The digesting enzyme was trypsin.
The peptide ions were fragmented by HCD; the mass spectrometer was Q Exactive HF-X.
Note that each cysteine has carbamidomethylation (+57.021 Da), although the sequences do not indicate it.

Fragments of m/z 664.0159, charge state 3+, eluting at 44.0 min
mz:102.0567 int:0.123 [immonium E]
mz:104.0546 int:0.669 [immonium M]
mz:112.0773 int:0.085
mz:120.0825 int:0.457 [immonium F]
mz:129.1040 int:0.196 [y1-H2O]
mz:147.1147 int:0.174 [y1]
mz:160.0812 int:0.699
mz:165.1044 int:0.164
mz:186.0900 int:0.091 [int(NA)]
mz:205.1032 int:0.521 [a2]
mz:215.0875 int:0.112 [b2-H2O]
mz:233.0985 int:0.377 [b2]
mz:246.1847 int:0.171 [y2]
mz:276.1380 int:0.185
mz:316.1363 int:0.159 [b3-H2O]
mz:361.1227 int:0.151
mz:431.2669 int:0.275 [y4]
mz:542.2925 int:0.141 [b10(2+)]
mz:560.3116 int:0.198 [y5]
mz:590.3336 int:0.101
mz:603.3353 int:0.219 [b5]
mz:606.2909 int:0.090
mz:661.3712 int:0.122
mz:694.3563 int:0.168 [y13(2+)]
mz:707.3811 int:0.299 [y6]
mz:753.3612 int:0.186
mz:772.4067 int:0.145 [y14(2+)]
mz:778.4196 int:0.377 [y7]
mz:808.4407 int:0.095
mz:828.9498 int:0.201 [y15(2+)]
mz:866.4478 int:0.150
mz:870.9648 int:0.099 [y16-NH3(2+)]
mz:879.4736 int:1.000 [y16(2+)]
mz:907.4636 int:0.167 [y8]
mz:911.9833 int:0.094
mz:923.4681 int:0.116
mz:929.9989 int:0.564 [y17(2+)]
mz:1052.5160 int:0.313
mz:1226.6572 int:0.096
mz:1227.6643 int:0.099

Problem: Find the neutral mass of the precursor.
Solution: Computed: 1989.026 Da. Method: (m/z − 1.00728) × 3.

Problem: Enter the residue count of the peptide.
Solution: Residues: 18.

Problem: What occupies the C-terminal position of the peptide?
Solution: That is lysine (K).

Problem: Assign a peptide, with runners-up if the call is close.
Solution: MTTLRPPTNAEAFEGQVK [firm, 99%]
Probable second peptide in the scan: FQEDFAAAATTR, 2+, precursor 664.32. Ions: b2 276.1380, y6 590.3336, y7 661.3712, y8 808.4407, y9 923.4681, y10 1052.5160